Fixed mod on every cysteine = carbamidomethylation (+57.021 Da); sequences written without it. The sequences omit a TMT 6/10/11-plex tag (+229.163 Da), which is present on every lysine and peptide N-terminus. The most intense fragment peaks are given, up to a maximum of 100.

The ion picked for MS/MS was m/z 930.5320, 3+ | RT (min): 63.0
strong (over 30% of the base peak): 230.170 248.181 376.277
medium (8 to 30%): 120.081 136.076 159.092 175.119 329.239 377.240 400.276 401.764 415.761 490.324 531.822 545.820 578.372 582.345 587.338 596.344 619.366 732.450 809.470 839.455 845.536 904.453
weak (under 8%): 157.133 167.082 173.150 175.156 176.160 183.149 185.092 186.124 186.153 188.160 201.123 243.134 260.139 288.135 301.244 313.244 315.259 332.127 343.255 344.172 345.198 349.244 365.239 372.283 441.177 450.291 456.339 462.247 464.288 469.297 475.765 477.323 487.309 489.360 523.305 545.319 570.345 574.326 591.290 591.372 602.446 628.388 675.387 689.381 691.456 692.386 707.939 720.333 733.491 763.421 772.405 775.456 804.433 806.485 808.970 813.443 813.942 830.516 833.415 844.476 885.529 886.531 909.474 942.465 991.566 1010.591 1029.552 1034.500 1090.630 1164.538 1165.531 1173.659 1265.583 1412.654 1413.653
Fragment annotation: y1 376.28, y2 489.36, y3 602.45, y4 733.49, y6 1010.59, y7 1173.66, y7²⁺ 587.34, b1 377.24, b2 490.32, b3 619.37, b4 732.45, b5 845.54, b8²⁺ 707.94, b10²⁺ 808.97, a1 349.24, a3 591.37, internal-YYN 441.18, internal-PKD 570.35, internal-PKDSD 772.41, imm(F) 120.08, imm(Y) 136.08, intact tag 230.17, b10²⁺+i 809.47
Best match: FLELLPKDSDYYNMLLK (prob. 99%)
Molecular formula: C123[13C]12H212N23[15N]3O34S; Precursor mass error: +1.7 ppm; Explained intensity: 38%; Bonds covered: 12 of 16; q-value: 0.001; Protein match: AP-2 complex subunit beta (Ap2b1, P62944); Protein positions: 266-282; Stretches of unproven order: P6-D8, S9-D10, Y12-N13

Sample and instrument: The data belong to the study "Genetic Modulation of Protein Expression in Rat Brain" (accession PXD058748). Origin (species): Rattus norvegicus. Recorded for this sample: material: whole brain. Digestion protease: trypsin. Fragmentation: HCD; instrument: Orbitrap Fusion.